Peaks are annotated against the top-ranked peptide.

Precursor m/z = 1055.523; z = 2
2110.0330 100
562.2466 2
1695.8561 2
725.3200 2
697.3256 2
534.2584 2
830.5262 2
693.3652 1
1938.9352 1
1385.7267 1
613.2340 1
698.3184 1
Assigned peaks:
ion	m/z
y12	1385.7267
y12(2+)	693.3652
y14 +FY	1695.8561
b5	562.2466
b6 +Y	725.3200
a5	534.2584
precursor	2110.0330
What it could be:
* LGEDFYPNTDEAKEQLIK, probability 60%
Precursor neutral mass: 2109.031 Da

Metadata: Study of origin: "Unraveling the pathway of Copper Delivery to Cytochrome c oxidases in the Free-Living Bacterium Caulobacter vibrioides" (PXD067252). The sample is from Caulobacter vibrioides NA1000. Experimental condition: strain: NA1000; material: whole cells. Protein digestion was performed with trypsin. Acquisition instrument: timsTOF Pro.